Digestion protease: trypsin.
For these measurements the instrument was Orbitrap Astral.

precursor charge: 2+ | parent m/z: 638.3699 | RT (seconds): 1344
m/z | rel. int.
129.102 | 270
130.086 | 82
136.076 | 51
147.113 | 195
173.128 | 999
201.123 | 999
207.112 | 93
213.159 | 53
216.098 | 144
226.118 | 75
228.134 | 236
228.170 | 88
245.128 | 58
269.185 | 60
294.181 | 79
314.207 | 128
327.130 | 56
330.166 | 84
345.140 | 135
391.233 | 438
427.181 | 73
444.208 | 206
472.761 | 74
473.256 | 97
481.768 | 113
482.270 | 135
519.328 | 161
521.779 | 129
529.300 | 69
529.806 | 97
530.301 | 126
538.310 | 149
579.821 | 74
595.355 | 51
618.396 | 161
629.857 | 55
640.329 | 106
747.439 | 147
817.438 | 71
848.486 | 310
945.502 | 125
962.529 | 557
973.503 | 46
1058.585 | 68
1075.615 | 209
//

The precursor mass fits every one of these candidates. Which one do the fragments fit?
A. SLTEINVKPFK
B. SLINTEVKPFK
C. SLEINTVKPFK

Answer: B
Ion types: b and y; matched: 8 for A, 14 for B and 9 for C.

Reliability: 99%
Identified fragments:
mz,ion
129.102,y1-H2O
130.086,y1-NH3
147.113,y1
173.128,a2
201.123,b2
216.098,int(NT)
228.134,int(IN)
228.170,int(VK)
245.128,int(PF)
294.181,y2
314.207,b3
327.130,int(NTE-H2O)
330.166,int(TEV)
345.140,int(NTE)
391.233,y3
444.208,int(NTEV)
472.761,y8-H2O++
473.256,y8-NH3++
481.768,y8++
482.270,y8++ isotope
519.328,y4
529.300,b5
538.310,y9++
618.396,y5
629.857,parent-NH3++
640.329,b6-H2O
747.439,y6
848.486,y7
945.502,y8-NH3
962.529,y8
1058.585,y9-NH3
1075.615,y9